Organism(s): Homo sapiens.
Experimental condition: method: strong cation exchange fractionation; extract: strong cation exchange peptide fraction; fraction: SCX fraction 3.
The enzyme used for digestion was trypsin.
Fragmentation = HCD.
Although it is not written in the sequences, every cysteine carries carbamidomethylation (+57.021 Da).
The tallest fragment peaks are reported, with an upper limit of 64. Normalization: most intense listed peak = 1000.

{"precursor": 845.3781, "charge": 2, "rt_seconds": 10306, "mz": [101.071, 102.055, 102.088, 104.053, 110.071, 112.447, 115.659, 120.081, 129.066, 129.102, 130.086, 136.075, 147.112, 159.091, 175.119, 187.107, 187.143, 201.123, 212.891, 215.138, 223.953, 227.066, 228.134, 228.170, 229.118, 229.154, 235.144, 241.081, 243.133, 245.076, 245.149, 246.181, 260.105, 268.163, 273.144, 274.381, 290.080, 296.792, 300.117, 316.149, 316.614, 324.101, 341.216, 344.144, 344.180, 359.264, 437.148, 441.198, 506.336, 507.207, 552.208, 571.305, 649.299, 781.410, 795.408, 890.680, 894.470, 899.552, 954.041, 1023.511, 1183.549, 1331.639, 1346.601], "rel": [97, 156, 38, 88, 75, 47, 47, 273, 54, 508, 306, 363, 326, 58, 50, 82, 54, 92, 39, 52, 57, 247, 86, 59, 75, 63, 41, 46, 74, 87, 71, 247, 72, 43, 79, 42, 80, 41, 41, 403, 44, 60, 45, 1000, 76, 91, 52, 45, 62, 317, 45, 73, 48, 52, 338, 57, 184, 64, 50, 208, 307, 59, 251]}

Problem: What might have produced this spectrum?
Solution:
#1 [Acetyl]-SDVYCEVCEFLVK (99%)

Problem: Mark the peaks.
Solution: 102.055 a1 | 120.081 imm. F | 129.102 y1-H2O | 130.086 y1-NH3 | 136.075 imm. Y | 147.112 y1 | 201.123 internal EV-CO | 227.066 b2-H2O | 228.170 y2-H2O | 229.118 internal EV | 229.154 y2-NH3 | 245.076 b2 | 246.181 y2 | 260.105 internal VC | 290.080 internal CE | 316.149 a3 | 324.101 internal YC | 344.144 b3 | 359.264 y3 | 437.148 internal CEF | 506.336 y4 | 507.207 b4 | 552.208 internal VYCE | 795.408 y6 | 894.470 y7 | 1023.511 y8 | 1183.549 y9 | 1346.601 y10

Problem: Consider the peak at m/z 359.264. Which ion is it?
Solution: The peak at m/z 359.264 is y3: the last 3 residues (LVK), charge 1+.